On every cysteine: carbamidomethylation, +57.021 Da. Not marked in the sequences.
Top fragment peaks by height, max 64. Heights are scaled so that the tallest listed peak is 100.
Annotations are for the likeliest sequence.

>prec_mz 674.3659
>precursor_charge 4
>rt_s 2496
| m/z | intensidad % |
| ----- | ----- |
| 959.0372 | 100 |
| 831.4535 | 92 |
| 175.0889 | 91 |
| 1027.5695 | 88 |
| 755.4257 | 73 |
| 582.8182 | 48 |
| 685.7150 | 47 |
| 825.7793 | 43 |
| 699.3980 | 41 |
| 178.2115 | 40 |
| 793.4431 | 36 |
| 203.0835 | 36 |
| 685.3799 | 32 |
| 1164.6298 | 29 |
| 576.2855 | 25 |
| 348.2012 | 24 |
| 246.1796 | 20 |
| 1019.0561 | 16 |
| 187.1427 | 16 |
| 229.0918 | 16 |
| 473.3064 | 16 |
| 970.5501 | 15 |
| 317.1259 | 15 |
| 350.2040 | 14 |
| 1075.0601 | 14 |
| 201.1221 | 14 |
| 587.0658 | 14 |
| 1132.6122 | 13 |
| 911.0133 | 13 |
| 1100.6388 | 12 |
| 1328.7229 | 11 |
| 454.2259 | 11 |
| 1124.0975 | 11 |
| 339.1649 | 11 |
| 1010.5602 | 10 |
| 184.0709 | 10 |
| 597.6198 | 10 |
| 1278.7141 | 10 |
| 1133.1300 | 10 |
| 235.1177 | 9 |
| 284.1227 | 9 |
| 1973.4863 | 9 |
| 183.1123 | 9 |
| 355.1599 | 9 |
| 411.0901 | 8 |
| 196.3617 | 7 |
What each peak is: 246.1796: y2, 473.3064: y5, 699.3980: y7, 350.2040: y7++, 970.5501: y10, 1027.5695: y11, 1164.6298: y12, 582.8182: y12++, 959.0372: y20++, 685.3799: y21+++, 755.4257: y23+++, 793.4431: y24+++, 831.4535: y25+++, 203.0835: b2, 317.1259: b3, 1019.0561: y21-NH3++, 175.0889: a2, 183.1123: int(SL-H2O), 201.1221: int(SL), 229.0918: int(NN), 235.1177: int(HP), 284.1227: int(PEG), 348.2012: int(PIH), 355.1599: int(APEG), 454.2259: int(PEGAV), 685.7150: y21+++ M+1
Ranked matches:
* AMNNPIHPTGGITILHGSLAPEGAVVK | probable, 90%
Modifications: none
Molecular formula: C119H196N34O35S
Mass error: +0.8 ppm
Share of listed intensity explained: 75%
From protein: Dihydroxy-acid dehydratase (ilvD, I7FCR6)
Location: 383-409
Protein's organism: Mycolicibacterium smegmatis
Neutral mass: 2693.434 Da

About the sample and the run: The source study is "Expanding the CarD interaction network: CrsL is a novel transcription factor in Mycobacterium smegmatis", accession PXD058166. The sample was obtained from Mycolicibacterium smegmatis. The sample: material: cells; genotype: ApeB-FLAG; treatment: anhydrotetracycline induction; dose: 10 ng/mL anhydrotetracycline; time: stationary phase (24 h); medium: Middlebrook 7H9 with 0.2% glycerol and 0.05% Tween 80; extract: anti-FLAG immunoprecipitation eluate. Proteolysis was carried out with trypsin. Instrument and fragmentation method: Orbitrap Fusion Lumos, HCD.